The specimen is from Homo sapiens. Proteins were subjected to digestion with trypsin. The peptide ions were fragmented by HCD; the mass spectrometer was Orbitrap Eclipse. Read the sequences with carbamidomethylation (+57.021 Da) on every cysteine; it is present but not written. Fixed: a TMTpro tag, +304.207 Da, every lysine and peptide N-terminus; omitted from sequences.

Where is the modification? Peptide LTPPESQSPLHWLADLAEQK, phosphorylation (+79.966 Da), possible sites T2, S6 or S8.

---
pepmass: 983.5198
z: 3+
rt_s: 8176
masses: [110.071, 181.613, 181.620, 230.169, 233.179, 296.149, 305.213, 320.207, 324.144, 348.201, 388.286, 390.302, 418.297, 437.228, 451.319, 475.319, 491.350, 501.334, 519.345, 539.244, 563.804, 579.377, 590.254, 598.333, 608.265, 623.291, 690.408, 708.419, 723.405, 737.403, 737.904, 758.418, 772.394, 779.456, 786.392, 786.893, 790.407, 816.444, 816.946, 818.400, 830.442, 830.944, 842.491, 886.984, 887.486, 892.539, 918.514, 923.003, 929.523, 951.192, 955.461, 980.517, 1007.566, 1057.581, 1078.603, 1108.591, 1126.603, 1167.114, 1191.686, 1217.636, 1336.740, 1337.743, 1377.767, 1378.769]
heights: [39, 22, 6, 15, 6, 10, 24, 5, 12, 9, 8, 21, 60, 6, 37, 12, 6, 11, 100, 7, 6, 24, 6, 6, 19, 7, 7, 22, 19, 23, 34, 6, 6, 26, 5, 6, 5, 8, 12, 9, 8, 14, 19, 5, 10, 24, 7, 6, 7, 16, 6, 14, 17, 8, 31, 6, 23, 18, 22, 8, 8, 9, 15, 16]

The modification lies on S8, hence LTPPESQS(+79.97)PLHWLADLAEQK. Agreement with b(6) at 929.523 and b(7) at 1057.581 is found for S8 but not for S6. Compatible with b(2) at 519.345, b(5) at 842.491 and b(7) at 1057.581: S8. Not compatible: T2.

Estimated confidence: firm, 99%
Identified fragments:
- 110.071: immonium H
- 296.149: internal HW-CO
- 305.213: tag ion
- 324.144: internal HW
- 348.201: internal PLH
- 390.302: a(1)
- 418.297: b(1)
- 437.228: internal LHW
- 451.319: y(1)
- 491.350: a(2)
- 501.334: b(2)-H2O
- 519.345: b(2)
- 539.244: internal PPESQ
- 579.377: y(2)
- 690.408: y(3)-H2O
- 708.419: y(3)
- 737.403: b(11)-H3PO4^2
- 737.904: b(11)-H3PO4^2+i
- 779.456: y(4)
- 786.392: b(11)^2
- 786.893: b(11)^2+i
- 830.442: b(12)-H3PO4^2
- 830.944: b(12)-H3PO4^2+i
- 842.491: b(5)
- 886.984: b(13)-H3PO4^2
- 887.486: b(13)-H3PO4^2+i
- 892.539: y(5)
- 929.523: b(6)
- 1007.566: y(6)
- 1057.581: b(7)
- 1078.603: y(7)
- 1126.603: b(8)-H3PO4
- 1191.686: y(8)
- 1336.740: b(10)-H3PO4
- 1337.743: b(10)-H3PO4+i
- 1377.767: y(9)
- 1378.769: y(9)+i